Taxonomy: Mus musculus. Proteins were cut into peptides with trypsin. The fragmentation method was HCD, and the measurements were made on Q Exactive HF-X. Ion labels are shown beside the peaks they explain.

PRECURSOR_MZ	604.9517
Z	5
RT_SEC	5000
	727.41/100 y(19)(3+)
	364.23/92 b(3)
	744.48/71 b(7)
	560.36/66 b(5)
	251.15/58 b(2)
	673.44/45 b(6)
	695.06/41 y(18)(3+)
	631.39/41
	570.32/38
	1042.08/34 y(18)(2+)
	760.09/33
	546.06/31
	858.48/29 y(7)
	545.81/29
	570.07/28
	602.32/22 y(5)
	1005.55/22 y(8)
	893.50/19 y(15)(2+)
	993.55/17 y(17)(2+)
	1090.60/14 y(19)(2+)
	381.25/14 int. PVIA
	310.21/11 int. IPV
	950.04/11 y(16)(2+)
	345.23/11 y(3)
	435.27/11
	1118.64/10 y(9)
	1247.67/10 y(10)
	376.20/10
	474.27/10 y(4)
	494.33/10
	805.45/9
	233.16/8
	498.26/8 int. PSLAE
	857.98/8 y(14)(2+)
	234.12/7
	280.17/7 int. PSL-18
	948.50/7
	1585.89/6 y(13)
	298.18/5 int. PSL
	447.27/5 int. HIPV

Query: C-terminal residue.
It is arginine (R).

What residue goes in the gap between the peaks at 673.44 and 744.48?
With a residue mass of 71.04, alanine (A) matches the gap of 71.04.

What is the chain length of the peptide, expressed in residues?
Number of residues: 27.

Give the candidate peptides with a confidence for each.
- LHIPVIAPPPSLAEPLKELFKQQEAVR: very strong

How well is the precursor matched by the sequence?
Error in ppm: 0.0 (calculated m/z 604.9517).

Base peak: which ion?
m/z 727.41 corresponds to y(19)(3+), i.e. the last 19 residues (PPSLAEPLKELFKQQEAVR), charge 3+.

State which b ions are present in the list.
b2, b3, b5, b6 and b7.